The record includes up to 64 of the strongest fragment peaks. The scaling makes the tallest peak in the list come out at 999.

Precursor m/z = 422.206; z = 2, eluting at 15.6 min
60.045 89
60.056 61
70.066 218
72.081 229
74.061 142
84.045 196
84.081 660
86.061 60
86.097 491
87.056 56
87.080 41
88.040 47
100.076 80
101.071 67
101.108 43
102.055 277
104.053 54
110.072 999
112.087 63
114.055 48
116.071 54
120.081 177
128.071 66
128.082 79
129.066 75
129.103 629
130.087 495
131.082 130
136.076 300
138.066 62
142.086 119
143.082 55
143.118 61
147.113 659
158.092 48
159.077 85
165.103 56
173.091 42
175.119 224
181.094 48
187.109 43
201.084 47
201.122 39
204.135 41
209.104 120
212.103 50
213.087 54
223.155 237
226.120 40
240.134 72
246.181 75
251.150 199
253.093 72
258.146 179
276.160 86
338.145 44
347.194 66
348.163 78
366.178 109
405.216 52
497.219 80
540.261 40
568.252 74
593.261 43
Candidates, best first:
1. HLDMAEK	99%
PTMs: none | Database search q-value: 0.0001 | Source protein: alpha-1,2-Mannosidase (mans-3, Q22120) | Protein's organism: Caenorhabditis elegans | Order not shown by the fragments: H1-L2
Fragment annotation: 84.045 imm. E-18; 84.081 imm. K-17; 86.097 imm. L/I; 88.040 imm. D; 101.108 imm. K; 102.055 imm. E; 104.053 imm. M; 110.072 imm. H; 129.103 y1-18; 130.087 y1-17; 147.113 y1; 223.155 a2; 251.150 b2; 258.146 y2-18; 347.194 y3; 348.163 b3-18; 366.178 b3; 497.219 b4; 540.261 a5; 568.252 b5; 593.261 y5

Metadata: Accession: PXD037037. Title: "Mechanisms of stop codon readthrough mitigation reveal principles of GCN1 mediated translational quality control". The study covers Caenorhabditis elegans and Homo sapiens. Protease used: trypsin. Spectra were acquired by HCD fragmentation; the instrument was Q Exactive HF.